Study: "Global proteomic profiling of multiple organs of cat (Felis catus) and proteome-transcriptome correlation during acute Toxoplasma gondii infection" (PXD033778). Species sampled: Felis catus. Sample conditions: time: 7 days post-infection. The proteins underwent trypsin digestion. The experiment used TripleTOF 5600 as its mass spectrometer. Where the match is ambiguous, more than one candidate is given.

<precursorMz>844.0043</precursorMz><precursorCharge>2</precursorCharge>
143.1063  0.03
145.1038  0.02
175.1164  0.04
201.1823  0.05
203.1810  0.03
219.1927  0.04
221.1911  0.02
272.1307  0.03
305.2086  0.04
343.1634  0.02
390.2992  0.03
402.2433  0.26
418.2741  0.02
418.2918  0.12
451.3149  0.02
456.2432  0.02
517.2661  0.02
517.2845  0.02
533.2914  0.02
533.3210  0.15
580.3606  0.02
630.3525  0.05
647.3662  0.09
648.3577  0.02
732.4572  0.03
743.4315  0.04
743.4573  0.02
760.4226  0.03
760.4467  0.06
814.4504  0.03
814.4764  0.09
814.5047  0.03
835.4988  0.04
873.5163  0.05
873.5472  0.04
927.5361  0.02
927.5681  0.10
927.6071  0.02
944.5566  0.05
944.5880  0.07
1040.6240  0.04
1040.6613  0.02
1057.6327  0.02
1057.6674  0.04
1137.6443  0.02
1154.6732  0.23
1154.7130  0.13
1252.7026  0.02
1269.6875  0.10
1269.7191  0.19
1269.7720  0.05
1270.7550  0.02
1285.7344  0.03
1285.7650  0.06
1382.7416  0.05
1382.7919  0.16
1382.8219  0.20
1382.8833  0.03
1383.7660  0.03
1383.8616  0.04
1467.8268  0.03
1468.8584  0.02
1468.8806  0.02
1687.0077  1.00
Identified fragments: precursor+ 1687.0077, y3+ 402.2433, y10+ 1154.6732, y11+ 1269.7191, b2+ 533.3210, b1+ 418.2918, y8+ 927.5681, b3+ 647.3662, y7+ 814.4764, b9+ 1285.7650, b4+ 760.4467, b6+ 944.5566, y5+ 630.3525, y1+ 175.1164, b5+ 873.5472, b7+ 1057.6674, intact tag 305.2086, precursor-NH3++ 835.4988, b7-NH3+ 1040.6240, y6+ 743.4315, a4+ 732.4572, y2-NH3+ 272.1307, a1+ 390.2992, b6-NH3+ 927.5361, y9+ 1040.6613, internal-DNLI 456.2432, y10-NH3+ 1137.6443, y11-NH3+ 1252.7026, y4+ 517.2661
Plausible peptides: {"[+304.2054]-LDNLIAILDINR": "99%"}
PTMs: an iTRAQ 8-plex tag on the N-terminus; Matched intensity: 66%; Bonds covered: 10 of 11; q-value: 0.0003; Species: Felis catus; Precursor neutral mass: 1685.994 Da; Order not shown by the fragments: I10-N11